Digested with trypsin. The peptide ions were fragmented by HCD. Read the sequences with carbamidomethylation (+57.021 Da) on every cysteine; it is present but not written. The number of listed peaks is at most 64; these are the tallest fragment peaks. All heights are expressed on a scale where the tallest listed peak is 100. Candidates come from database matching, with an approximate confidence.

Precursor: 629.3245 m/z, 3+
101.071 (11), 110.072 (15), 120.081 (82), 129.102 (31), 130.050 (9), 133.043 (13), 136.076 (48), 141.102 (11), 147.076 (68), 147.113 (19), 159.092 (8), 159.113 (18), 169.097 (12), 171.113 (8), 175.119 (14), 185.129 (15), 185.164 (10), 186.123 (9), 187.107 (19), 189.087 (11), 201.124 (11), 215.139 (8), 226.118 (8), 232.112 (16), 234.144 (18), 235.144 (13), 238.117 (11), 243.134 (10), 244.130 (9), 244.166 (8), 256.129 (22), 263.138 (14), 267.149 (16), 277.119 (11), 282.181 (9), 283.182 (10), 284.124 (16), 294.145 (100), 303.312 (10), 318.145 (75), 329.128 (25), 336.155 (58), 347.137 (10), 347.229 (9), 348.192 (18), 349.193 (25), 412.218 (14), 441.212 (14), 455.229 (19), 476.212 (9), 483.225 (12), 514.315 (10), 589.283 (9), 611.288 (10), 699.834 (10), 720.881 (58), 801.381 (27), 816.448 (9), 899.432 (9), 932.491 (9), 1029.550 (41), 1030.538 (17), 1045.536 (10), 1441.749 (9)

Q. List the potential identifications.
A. VSCVPADKPLDDELLSK (prob. 99%)

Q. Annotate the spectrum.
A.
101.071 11 none
110.072 15 none
120.081 82 none
129.102 31 y1-H2O
130.050 9 none
133.043 13 C(cam) immonium
136.076 48 none
141.102 11 none
147.076 68 none
147.113 19 y1
159.092 8 none
159.113 18 a2
169.097 12 b2-H2O
171.113 8 none
175.119 14 none
185.129 15 none
185.164 10 none
186.123 9 none
187.107 19 b2
189.087 11 none
201.124 11 none
215.139 8 none
226.118 8 none
232.112 16 none
234.144 18 y2
235.144 13 none
238.117 11 none
243.134 10 none
244.130 9 none
244.166 8 none
256.129 22 none
263.138 14 none
267.149 16 none
277.119 11 none
282.181 9 none
283.182 10 none
284.124 16 none
294.145 100 none
303.312 10 none
318.145 75 none
329.128 25 b3-H2O
336.155 58 none
347.137 10 b3
347.229 9 y3
348.192 18 none
349.193 25 none
412.218 14 none
441.212 14 none
455.229 19 none
476.212 9 none
483.225 12 none
514.315 10 none
589.283 9 none
611.288 10 none
699.834 10 none
720.881 58 y13^2+
801.381 27 none
816.448 9 none
899.432 9 none
932.491 9 y8
1029.550 41 y9
1030.538 17 none
1045.536 10 none
1441.749 9 none

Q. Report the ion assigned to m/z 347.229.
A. The signal at m/z 347.229 is annotated y3: the last 3 residues (LSK), charge 1+.

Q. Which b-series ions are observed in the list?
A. b2 and b3.

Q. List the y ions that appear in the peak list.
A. y1, y2, y3, y8, y9 and y13.

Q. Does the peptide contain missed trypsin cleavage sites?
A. None present.